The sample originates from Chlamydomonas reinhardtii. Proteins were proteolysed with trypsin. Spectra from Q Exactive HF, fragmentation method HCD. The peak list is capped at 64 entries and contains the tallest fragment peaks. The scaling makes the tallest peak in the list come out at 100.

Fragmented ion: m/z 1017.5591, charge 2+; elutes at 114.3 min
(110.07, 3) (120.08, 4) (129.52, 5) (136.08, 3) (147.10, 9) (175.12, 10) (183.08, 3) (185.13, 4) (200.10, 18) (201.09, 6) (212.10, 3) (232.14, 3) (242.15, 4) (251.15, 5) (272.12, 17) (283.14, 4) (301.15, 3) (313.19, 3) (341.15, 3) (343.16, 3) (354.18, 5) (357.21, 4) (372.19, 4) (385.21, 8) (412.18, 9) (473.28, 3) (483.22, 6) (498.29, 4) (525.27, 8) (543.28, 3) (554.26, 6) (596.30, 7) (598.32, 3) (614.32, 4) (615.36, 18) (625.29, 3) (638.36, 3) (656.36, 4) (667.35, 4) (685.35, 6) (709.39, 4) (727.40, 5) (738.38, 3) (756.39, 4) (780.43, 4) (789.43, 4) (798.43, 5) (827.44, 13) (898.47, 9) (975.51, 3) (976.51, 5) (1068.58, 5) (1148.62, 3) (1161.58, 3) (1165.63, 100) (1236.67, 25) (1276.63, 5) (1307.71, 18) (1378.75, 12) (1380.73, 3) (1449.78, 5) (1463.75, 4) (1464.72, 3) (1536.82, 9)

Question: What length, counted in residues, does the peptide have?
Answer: Peptide length = 23 residues.

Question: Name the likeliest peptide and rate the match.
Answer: AEALLSAAAAPGLAPDAAAGLGR (99%)

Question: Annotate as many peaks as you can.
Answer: 175.12 (y1), 232.14 (y2), 473.28 (y5), 615.36 (y7), 827.44 (y9), 898.47 (y10), 1068.58 (y12), 1165.63 (y13), 1236.67 (y14), 1307.71 (y15), 1378.75 (y16), 1449.78 (y17), 1536.82 (y18), 201.09 (b2), 272.12 (b3), 385.21 (b4), 498.29 (b5), 656.36 (b7), 727.40 (b8), 798.43 (b9), 183.08 (b2-H2O), 638.36 (b7-H2O), 709.39 (b8-H2O), 780.43 (b9-H2O), 357.21 (a4), 185.13 (internal AL), 200.10 (internal AAG), 242.15 (internal GLA), 301.15 (internal SAAA), 313.19 (internal AAGL), 483.22 (internal PDAAAG)

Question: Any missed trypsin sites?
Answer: None present.

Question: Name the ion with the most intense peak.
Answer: The peak at m/z 1165.63 is assigned to y13, which represents the last 13 residues (PGLAPDAAAGLGR), charge 1+.

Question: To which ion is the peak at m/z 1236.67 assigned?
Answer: m/z 1236.67 is due to y14, that is, the last 14 residues (APGLAPDAAAGLGR), charge 1+.